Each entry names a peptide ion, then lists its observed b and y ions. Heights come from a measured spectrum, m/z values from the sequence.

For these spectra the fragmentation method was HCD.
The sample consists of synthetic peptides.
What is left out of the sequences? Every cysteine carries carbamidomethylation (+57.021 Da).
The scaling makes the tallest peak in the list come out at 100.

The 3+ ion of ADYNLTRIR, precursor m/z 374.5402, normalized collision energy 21
- mz=525.788 int=78 [y8++]
- mz=468.275 int=100 [y7++]
- mz=386.743 int=13 [y6++]
- mz=329.722 int=3 [y5++]
- mz=273.180 int=1 [y4++]
- mz=187.071 int=10 [b2]
- mz=175.119 int=1 [y1]

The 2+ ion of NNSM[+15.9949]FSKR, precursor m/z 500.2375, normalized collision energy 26
- mz=885.425 int=9 [y7]
- mz=771.382 int=100 [y6]
- mz=684.350 int=33 [y5]
- mz=610.229 int=3 [b5]
- mz=537.314 int=50 [y4]
- mz=463.161 int=3 [b4]
- mz=443.216 int=75 [y7++]
- mz=390.246 int=22 [y3]
- mz=386.195 int=28 [y6++]
- mz=342.679 int=5 [y5++]
- mz=316.125 int=33 [b3]
- mz=303.214 int=7 [y2]
- mz=229.093 int=60 [b2]
- mz=175.119 int=32 [y1]

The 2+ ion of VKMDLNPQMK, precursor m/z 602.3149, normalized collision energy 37
- mz=1104.554 int=2 [y9]
- mz=976.459 int=50 [y8]
- mz=926.476 int=2 [b8]
- mz=845.419 int=25 [y7]
- mz=730.392 int=17 [y6]
- mz=701.365 int=5 [b6]
- mz=617.308 int=15 [y5]
- mz=587.322 int=2 [b5]
- mz=552.781 int=16 [y9++]
- mz=503.265 int=100 [y4]
- mz=406.212 int=4 [y3]
- mz=359.211 int=8 [b3]
- mz=278.153 int=21 [y2]
- mz=228.171 int=17 [b2]
- mz=147.113 int=13 [y1]

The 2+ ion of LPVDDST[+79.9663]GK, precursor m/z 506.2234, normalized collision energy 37
- mz=898.355 int=23 [y8]
- mz=801.303 int=68 [y7]
- mz=702.234 int=97 [y6]
- mz=540.266 int=10 [b5]
- mz=472.180 int=6 [y4]
- mz=449.681 int=50 [y8++]
- mz=425.239 int=8 [b4]
- mz=310.213 int=6 [b3]
- mz=211.144 int=100 [b2]
- mz=204.134 int=82 [y2]
- mz=147.113 int=46 [y1]

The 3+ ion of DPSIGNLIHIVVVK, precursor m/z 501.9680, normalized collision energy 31
- mz=1091.693 int=11 [y10]
- mz=1034.672 int=3 [y9]
- mz=920.629 int=9 [y8]
- mz=807.545 int=20 [y7]
- mz=697.352 int=7 [b7]
- mz=694.935 int=2 [y13++]
- mz=694.461 int=46 [y6]
- mz=646.408 int=48 [y12++]
- mz=602.892 int=24 [y11++]
- mz=557.402 int=11 [y5]
- mz=546.350 int=100 [y10++]
- mz=517.840 int=7 [y9++]
- mz=460.818 int=6 [y8++]
- mz=444.318 int=10 [y4]
- mz=404.276 int=10 [y7++]
- mz=347.734 int=17 [y6++]
- mz=345.250 int=7 [y3]
- mz=300.119 int=21 [b3]
- mz=246.181 int=14 [y2]
- mz=213.087 int=25 [b2]
- mz=173.128 int=29 [y3++]
- mz=147.113 int=21 [y1]

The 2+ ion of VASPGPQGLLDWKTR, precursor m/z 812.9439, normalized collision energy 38
- mz=1367.743 int=15 [y12]
- mz=1270.690 int=35 [y11]
- mz=1213.669 int=21 [y10]
- mz=1116.616 int=25 [y9]
- mz=988.557 int=94 [y8]
- mz=931.536 int=21 [y7]
- mz=818.452 int=44 [y6]
- mz=727.891 int=2 [y13++]
- mz=705.368 int=27 [y5]
- mz=684.375 int=33 [y12++]
- mz=635.849 int=17 [y11++]
- mz=607.338 int=33 [y10++]
- mz=590.341 int=100 [y4]
- mz=558.812 int=2 [y9++]
- mz=494.782 int=2 [y8++]
- mz=404.262 int=12 [y3]
- mz=276.167 int=15 [y2]
- mz=175.119 int=23 [y1]
- mz=171.113 int=27 [b2]

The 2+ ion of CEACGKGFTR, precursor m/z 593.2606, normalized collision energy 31
- mz=1025.483 int=9 [y9]
- mz=1011.402 int=2 [b9]
- mz=910.355 int=3 [b8]
- mz=896.441 int=100 [y8]
- mz=825.404 int=67 [y7]
- mz=665.373 int=63 [y6]
- mz=608.352 int=14 [y5]
- mz=578.170 int=2 [b5]
- mz=521.148 int=9 [b4]
- mz=513.245 int=21 [y9++]
- mz=480.257 int=50 [y4]
- mz=448.724 int=58 [y8++]
- mz=423.235 int=6 [y3]
- mz=413.205 int=13 [y7++]
- mz=361.118 int=50 [b3]
- mz=290.081 int=67 [b2]
- mz=276.167 int=6 [y2]
- mz=175.119 int=14 [y1]

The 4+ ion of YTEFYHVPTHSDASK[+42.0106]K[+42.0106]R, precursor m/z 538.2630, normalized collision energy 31
- mz=1210.617 int=30 [y10]
- mz=1113.565 int=5 [y9]
- mz=878.942 int=15 [y14++]
- mz=875.458 int=63 [y7]
- mz=805.408 int=19 [y13++]
- mz=788.426 int=31 [y6]
- mz=723.876 int=26 [y12++]
- mz=673.399 int=34 [y5]
- mz=662.994 int=92 [y16+++]
- mz=655.347 int=56 [y11++]
- mz=629.311 int=38 [y15+++]
- mz=605.812 int=100 [y10++]
- mz=602.362 int=21 [y4]
- mz=586.297 int=26 [y14+++]
- mz=557.286 int=5 [y9++]
- mz=537.274 int=16 [y13+++]
- mz=515.330 int=6 [y3]
- mz=506.762 int=34 [y8++]
- mz=482.920 int=22 [y12+++]
- mz=345.224 int=5 [y2]
- mz=301.685 int=3 [y4++]
- mz=265.118 int=15 [b2]
- mz=175.119 int=11 [y1]

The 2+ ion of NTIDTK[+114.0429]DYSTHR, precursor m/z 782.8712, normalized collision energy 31
- mz=1349.644 int=27 [y10]
- mz=1236.560 int=100 [y9]
- mz=1121.533 int=43 [y8]
- mz=1020.486 int=34 [y7]
- mz=902.421 int=8 [b7]
- mz=778.348 int=53 [y6]
- mz=725.850 int=48 [y11++]
- mz=675.326 int=58 [y10++]
- mz=663.321 int=42 [y5]
- mz=618.784 int=42 [y9++]
- mz=561.270 int=25 [y8++]
- mz=510.746 int=5 [y7++]
- mz=500.258 int=23 [y4]
- mz=444.209 int=11 [b4]
- mz=413.226 int=17 [y3]
- mz=329.182 int=11 [b3]
- mz=312.178 int=9 [y2]
- mz=216.098 int=50 [b2]
- mz=175.119 int=23 [y1]

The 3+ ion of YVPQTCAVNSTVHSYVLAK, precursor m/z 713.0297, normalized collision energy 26
- mz=1218.648 int=6 [y11]
- mz=937.975 int=100 [y17++]
- mz=916.525 int=6 [y8]
- mz=889.449 int=10 [y16++]
- mz=825.419 int=48 [y15++]
- mz=817.457 int=13 [y7]
- mz=774.896 int=10 [y14++]
- mz=772.862 int=6 [b14++]
- mz=694.880 int=6 [y13++]
- mz=680.398 int=6 [y6]
- mz=659.362 int=6 [y12++]
- mz=609.828 int=3 [y11++]
- mz=409.232 int=6 [y7++]
- mz=331.234 int=6 [y3]
- mz=263.139 int=19 [b2]
- mz=218.150 int=3 [y2]
- mz=147.113 int=10 [y1]

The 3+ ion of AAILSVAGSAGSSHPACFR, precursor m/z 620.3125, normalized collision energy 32
- mz=1233.543 int=15 [y12]
- mz=1176.521 int=5 [y11]
- mz=1089.489 int=12 [y10]
- mz=1018.452 int=26 [y9]
- mz=961.431 int=13 [y8]
- mz=874.399 int=17 [y7]
- mz=802.386 int=21 [y16++]
- mz=787.367 int=25 [y6]
- mz=745.844 int=50 [y15++]
- mz=702.328 int=25 [y14++]
- mz=652.794 int=99 [y13++]
- mz=650.308 int=100 [y5]
- mz=617.275 int=61 [y12++]
- mz=588.764 int=16 [y11++]
- mz=545.248 int=15 [y10++]
- mz=509.730 int=8 [y9++]
- mz=394.187 int=7 [y6++]
- mz=369.250 int=4 [b4]
- mz=256.166 int=50 [b3]
- mz=175.119 int=15 [y1]
- mz=143.081 int=5 [b2]

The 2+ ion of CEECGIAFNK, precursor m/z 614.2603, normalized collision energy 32
- mz=1067.483 int=16 [y9]
- mz=938.440 int=78 [y8]
- mz=820.296 int=5 [b7]
- mz=809.397 int=62 [y7]
- mz=749.259 int=8 [b6]
- mz=649.367 int=64 [y6]
- mz=636.175 int=11 [b5]
- mz=592.345 int=12 [y5]
- mz=579.154 int=4 [b4]
- mz=479.261 int=92 [y4]
- mz=419.123 int=55 [b3]
- mz=408.224 int=61 [y3]
- mz=405.202 int=6 [y7++]
- mz=290.081 int=100 [b2]
- mz=261.156 int=77 [y2]
- mz=147.113 int=27 [y1]

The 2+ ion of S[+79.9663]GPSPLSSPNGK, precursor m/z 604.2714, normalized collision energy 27
- mz=886.463 int=84 [y9]
- mz=799.431 int=100 [y8]
- mz=702.378 int=6 [y7]
- mz=619.249 int=2 [b6]
- mz=589.294 int=27 [y6]
- mz=520.772 int=4 [y11++]
- mz=502.262 int=22 [y5]
- mz=492.261 int=17 [y10++]
- mz=443.735 int=2 [y9++]
- mz=415.230 int=23 [y4]
- mz=409.112 int=7 [b4]
- mz=400.219 int=13 [y8++]
- mz=204.134 int=10 [y2]
- mz=147.113 int=5 [y1]